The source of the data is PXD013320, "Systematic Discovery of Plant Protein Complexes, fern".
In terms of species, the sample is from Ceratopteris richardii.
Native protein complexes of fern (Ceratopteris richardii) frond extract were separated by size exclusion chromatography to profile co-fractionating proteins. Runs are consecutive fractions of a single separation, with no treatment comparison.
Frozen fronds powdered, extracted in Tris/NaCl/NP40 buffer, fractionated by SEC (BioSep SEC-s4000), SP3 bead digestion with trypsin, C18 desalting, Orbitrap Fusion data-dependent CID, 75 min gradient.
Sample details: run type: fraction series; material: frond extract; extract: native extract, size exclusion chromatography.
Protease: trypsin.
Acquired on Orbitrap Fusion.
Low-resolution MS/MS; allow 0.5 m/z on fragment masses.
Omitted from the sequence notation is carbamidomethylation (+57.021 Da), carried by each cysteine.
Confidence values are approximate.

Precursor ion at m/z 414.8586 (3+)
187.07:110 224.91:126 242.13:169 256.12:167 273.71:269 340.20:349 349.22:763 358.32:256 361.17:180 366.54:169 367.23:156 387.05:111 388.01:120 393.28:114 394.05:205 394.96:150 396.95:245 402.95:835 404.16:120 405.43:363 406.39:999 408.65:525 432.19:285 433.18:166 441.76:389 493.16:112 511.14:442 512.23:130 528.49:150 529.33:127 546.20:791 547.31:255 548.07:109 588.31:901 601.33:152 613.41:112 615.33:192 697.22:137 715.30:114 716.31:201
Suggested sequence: HGQSTWNAEGR
Conf.: 0.90
Modifications: none; Molecular formula: C51H75N19O18; Calculated monoisotopic mass: 1241.5537 Da; Mass error: +0.2 ppm; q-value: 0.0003; Protein: 2-carboxy-D-arabinitol-1-phosphatase (KP509_26G038700, A0A8T2RLU1); Location: 165-175; Protein's organism: Ceratopteris richardii; Measured neutral mass: 1241.554 Da
Peaks accounted for: 256.12 b5++, 273.71 y5++, 340.20 b6-H2O++, 349.22 b6++, 361.17 y3, 366.54 y6++, 406.39 b7++, 432.19 y4, 441.76 b8++, 511.14 b5, 512.23 b5 isotope, 546.20 y5, 547.31 y5 isotope, 697.22 b6